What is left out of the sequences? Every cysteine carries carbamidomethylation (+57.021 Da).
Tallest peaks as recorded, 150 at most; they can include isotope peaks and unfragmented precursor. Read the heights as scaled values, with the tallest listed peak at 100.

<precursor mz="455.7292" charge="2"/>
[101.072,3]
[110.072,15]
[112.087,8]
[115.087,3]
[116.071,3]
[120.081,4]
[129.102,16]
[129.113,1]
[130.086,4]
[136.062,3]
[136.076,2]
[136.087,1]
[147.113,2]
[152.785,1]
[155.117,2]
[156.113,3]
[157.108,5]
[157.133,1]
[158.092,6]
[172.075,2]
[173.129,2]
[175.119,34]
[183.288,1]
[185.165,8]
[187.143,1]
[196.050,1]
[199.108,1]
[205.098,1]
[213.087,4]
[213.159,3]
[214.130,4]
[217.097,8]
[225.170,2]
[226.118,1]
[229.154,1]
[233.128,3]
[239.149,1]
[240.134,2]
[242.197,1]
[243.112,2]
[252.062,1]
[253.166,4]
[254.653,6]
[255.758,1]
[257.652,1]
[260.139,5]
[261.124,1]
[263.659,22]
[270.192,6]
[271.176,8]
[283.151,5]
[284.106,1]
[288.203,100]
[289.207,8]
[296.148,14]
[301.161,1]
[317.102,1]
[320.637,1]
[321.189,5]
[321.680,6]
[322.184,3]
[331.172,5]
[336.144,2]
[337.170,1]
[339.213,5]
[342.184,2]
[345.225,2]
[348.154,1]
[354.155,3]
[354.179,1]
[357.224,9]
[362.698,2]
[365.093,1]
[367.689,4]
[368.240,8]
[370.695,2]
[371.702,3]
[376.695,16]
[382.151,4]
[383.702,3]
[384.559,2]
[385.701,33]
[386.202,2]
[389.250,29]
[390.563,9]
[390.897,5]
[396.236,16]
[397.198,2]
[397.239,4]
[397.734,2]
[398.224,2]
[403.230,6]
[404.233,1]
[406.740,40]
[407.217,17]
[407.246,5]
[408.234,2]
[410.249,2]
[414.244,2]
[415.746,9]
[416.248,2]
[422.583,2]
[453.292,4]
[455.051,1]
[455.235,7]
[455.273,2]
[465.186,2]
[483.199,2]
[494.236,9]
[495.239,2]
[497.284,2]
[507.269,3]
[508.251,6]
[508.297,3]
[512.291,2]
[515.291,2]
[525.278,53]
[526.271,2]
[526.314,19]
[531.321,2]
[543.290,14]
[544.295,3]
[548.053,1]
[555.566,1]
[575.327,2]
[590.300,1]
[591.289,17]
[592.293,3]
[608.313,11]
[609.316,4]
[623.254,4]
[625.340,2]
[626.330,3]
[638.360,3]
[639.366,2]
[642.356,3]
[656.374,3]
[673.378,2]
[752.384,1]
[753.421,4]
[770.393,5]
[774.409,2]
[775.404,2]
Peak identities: y1 (175.12); y2 (288.20); y3 (403.23); b2 (270.19); b5 (623.25); y1-18 (157.11); y1-17 (158.09); y2-17 (271.18); y5-98 (543.29); y6-98 (656.37); b2-17 (253.17); b3-98 (339.21); b4-98 (410.25); b5-98 (525.28); b6-98 (638.36); a1 (129.11); a2 (242.20); precursor-98(2+) (406.74); Imm-R-17 (112.09); y2+i (289.21); y3+i (404.23); precursor-98(2+)+i (407.25); y5-98+i (544.30); b6-98+i (639.37)
Best candidate: RLS(+79.97)ADIR
Match confidence: 98%
Modifications: phosphorylation on S3 | Elemental formula: C34H64N13O14P | From protein: Microtubule-associated serine/threonine-protein kinase 3 (MAST3, O60307) | Protein positions: 745-751 | Order not shown by the fragments: R1-L2, S3-A4

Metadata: Organism of origin: Homo sapiens. Sample conditions: material: cultured cells (cell line). For these measurements the instrument was Q Exactive HF.